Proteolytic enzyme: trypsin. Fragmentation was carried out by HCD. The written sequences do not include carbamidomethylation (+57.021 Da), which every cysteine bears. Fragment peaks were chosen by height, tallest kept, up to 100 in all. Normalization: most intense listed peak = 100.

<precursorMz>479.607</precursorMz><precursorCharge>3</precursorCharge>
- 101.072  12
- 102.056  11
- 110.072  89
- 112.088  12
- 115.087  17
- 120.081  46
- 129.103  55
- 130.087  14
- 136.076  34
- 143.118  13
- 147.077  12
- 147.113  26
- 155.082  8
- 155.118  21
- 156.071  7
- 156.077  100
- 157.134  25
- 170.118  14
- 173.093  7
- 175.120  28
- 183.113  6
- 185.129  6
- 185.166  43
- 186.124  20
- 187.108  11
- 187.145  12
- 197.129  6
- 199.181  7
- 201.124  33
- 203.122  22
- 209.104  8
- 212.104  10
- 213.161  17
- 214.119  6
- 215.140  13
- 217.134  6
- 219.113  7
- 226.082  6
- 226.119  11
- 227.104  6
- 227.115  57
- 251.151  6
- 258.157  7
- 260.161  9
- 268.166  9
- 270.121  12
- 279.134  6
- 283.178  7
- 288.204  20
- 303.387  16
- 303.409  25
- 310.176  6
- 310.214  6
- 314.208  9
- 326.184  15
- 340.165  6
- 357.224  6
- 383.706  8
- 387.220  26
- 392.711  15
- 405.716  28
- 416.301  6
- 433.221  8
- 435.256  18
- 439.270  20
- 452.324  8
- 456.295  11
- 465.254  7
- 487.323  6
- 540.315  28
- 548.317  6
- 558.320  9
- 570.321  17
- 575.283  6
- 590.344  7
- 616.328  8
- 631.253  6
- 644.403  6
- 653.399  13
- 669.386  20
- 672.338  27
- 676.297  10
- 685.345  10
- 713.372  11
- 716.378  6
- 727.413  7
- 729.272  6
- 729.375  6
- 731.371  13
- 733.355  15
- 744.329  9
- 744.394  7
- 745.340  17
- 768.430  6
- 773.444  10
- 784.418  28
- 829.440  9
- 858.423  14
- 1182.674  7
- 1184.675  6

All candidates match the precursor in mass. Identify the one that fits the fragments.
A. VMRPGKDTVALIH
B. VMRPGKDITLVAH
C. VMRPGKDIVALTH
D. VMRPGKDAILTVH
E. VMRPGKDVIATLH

Option: B; peptide: VMRPGKDITLVAH. Per candidate, the matched b and y ions number 7 for A, 11 for B, 8 for C, 8 for D and 7 for E.

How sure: very high, 99%
Explained peaks:
ion	m/z
imm(H)	110.072
imm(R-NH3)	112.088
y1	156.077
a2	203.122
y2-H2O	209.104
y2	227.115
internal PGK	283.178
internal TLV	314.208
y3	326.184
b7-H2O++	383.706
b3	387.220
b7++	392.711
y4	439.270
y5	540.315
y6	653.399
b6	669.386
y7	768.430
b7	784.418